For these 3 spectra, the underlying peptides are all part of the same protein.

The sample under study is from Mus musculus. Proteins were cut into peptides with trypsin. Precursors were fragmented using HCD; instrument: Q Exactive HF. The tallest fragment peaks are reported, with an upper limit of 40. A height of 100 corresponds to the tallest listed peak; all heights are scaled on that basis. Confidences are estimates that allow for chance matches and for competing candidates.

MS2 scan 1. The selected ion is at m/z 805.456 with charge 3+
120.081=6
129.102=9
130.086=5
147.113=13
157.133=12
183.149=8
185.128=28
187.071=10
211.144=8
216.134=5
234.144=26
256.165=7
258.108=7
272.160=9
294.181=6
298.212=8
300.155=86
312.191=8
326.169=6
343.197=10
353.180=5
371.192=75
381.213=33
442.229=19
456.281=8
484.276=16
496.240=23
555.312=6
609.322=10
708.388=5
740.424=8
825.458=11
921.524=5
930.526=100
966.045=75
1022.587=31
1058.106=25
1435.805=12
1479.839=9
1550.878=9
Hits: {"ADIAIAPLTITLVREEVIDFSK": 0.99}
Fragment assignments:
120.081=6 = imm(F)
129.102=9 = y1-H2O
130.086=5 = y1-NH3
147.113=13 = y1
157.133=12 = int(IA-CO)
183.149=8 = int(PL-CO)
185.128=28 = int(IA)
187.071=10 = b2
211.144=8 = int(PL)
216.134=5 = y2-H2O
234.144=26 = y2
256.165=7 = int(AIA)
258.108=7 = ?
272.160=9 = a3
294.181=6 = int(PLT-H2O)
298.212=8 = int(IAI)
300.155=86 = b3
312.191=8 = int(PLT)
326.169=6 = ?
343.197=10 = a4
353.180=5 = b4-H2O
371.192=75 = b4
381.213=33 = y3
442.229=19 = ?
456.281=8 = a5
484.276=16 = b5
496.240=23 = y4
555.312=6 = b6
609.322=10 = y5
708.388=5 = y6
740.424=8 = ?
825.458=11 = y14(2+)
921.524=5 = y16-H2O(2+)
930.526=100 = y16(2+)
966.045=75 = y17(2+)
1022.587=31 = y18(2+)
1058.106=25 = y19(2+)
1435.805=12 = ?
1479.839=9 = ?
1550.878=9 = ?

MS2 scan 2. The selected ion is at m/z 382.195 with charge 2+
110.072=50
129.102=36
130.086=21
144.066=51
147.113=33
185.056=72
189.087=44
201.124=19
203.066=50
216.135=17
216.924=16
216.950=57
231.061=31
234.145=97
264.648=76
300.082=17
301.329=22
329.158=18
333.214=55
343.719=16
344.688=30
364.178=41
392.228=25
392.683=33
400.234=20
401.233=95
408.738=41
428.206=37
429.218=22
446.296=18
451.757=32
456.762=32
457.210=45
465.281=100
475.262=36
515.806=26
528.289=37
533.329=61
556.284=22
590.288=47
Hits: {"DDSLVSK": 0.99}
Fragment assignments:
110.072=50 = ?
129.102=36 = y1-H2O
130.086=21 = y1-NH3
144.066=51 = ?
147.113=33 = y1
185.056=72 = ?
189.087=44 = ?
201.124=19 = ?
203.066=50 = a2
216.135=17 = y2-H2O
216.924=16 = ?
216.950=57 = ?
231.061=31 = b2
234.145=97 = y2
264.648=76 = ?
300.082=17 = b3-H2O
301.329=22 = ?
329.158=18 = ?
333.214=55 = y3
343.719=16 = ?
344.688=30 = ?
364.178=41 = ?
392.228=25 = ?
392.683=33 = ?
400.234=20 = ?
401.233=95 = ?
408.738=41 = ?
428.206=37 = ?
429.218=22 = ?
446.296=18 = y4
451.757=32 = ?
456.762=32 = ?
457.210=45 = ?
465.281=100 = ?
475.262=36 = ?
515.806=26 = ?
528.289=37 = ?
533.329=61 = y5
556.284=22 = ?
590.288=47 = ?

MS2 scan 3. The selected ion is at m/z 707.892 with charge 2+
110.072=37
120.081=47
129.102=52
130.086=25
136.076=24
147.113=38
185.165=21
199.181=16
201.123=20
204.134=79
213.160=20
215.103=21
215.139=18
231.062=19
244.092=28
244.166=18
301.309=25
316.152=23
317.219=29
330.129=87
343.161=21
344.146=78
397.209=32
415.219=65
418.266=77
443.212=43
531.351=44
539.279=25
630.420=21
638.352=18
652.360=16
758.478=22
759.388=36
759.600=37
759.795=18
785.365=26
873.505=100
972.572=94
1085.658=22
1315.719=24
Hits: {"VN(deam)DIVDQVITIGK": 0.99}
Fragment assignments:
110.072=37 = ?
120.081=47 = ?
129.102=52 = y1-H2O
130.086=25 = y1-NH3
136.076=24 = ?
147.113=38 = y1
185.165=21 = int(IV-CO)
199.181=16 = ?
201.123=20 = ?
204.134=79 = y2
213.160=20 = int(IV)
215.103=21 = b2
215.139=18 = int(IT)
231.062=19 = int(N(deam)D)
244.092=28 = int(DQ)
244.166=18 = ?
301.309=25 = ?
316.152=23 = ?
317.219=29 = y3
330.129=87 = b3
343.161=21 = int(VDQ)
344.146=78 = int(N(deam)DI)
397.209=32 = ?
415.219=65 = a4
418.266=77 = y4
443.212=43 = b4
531.351=44 = y5
539.279=25 = ?
630.420=21 = y6
638.352=18 = ?
652.360=16 = ?
758.478=22 = y7
759.388=36 = ?
759.600=37 = ?
759.795=18 = ?
785.365=26 = b7
873.505=100 = y8
972.572=94 = y9
1085.658=22 = y10
1315.719=24 = y12

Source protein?
Glutamate receptor 2 (Gria2, P23819).

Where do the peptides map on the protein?
VNDIVDQVITIGK (216-228), DDSLVSK (266-272), ADIAIAPLTITLVREEVIDFSK (493-514).

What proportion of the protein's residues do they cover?
covered=42; length=883 residues; coverage=5%